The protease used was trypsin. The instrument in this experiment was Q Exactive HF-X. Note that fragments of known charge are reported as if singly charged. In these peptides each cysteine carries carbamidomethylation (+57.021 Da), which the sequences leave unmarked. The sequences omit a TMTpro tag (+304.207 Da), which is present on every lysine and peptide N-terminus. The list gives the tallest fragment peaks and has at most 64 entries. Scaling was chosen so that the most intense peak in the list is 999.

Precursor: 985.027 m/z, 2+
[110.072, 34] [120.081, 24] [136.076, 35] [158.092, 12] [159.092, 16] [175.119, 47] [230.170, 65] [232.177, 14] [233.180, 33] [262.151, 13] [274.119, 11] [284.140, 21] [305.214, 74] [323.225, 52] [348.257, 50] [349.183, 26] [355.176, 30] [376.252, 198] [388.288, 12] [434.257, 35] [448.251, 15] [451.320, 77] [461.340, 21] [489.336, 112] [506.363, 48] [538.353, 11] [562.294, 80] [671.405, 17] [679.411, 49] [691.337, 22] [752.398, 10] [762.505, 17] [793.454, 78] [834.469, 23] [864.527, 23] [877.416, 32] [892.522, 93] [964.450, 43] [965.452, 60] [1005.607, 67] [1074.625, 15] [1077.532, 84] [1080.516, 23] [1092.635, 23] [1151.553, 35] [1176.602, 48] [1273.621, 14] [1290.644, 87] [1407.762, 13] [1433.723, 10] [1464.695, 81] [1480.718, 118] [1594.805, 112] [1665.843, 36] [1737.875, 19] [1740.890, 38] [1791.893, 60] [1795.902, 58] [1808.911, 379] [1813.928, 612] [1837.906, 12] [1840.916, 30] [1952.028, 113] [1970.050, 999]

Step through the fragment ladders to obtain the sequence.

The precursor at m/z 985.027 with charge 2+ has a neutral mass of 1968.039 Da.

y-ion ladder, read starting at the C-terminus, from H2O plus a proton (19.018):
y1 175.119: +156.101 = R
y2 262.151: +87.032 = S
y3 349.183: +87.032 = S
y4 448.251: +99.068 = V
y5 562.294: +114.043 = N
y6 691.337: +129.043 = E
y7 877.416: +186.079 = W
y8 964.450: +87.034 = S
y9 1077.532: +113.082 = L/I
y10 1176.602: +99.070 = V
y11 1290.644: +114.042 = N
y12 1480.718: +190.074 = W(+3.99)
What remains between the final y ion and the whole peptide (MH+)? 488.33 = possibly A + L/I, after taking off the terminal +304.21 (order not shown)

The b series goes from the N-terminus, and its starting value is a proton (1.007):
b1 376.252: +375.245 = A with the terminal +304.21
b2 489.336: +113.084 = L/I
b3 679.411: +190.075 = W(+3.99)
b4 793.454: +114.043 = N
b5 892.522: +99.068 = V
b6 1005.607: +113.085 = L/I
b7 1092.635: +87.028 = S
b9 1407.762: +315.127 = possibly E + W (order not shown)

Answer: the peptide is AIW[Trp->Kynurenin]NVISWENVSSR, with calculated mass 1968.039 Da. The steps do not tell L from I, so the letters chosen there are not shown by the ladders.

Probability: 0.90
Assignments:
ion	m/z
y1-NH3	158.092
imm(W)	159.092
y1	175.119
y2	262.151
cleaved tag	305.214
a1	348.257
y3	349.183
b1	376.252
y4	448.251
a2	461.340
b2	489.336
y5	562.294
b3	679.411
y6	691.337
b4	793.454
a5	864.527
y7	877.416
b5	892.522
y8	964.450
b6	1005.607
b7-H2O	1074.625
y9	1077.532
b7	1092.635
y10	1176.602
y11-NH3	1273.621
y11	1290.644
b9	1407.762
y12	1480.718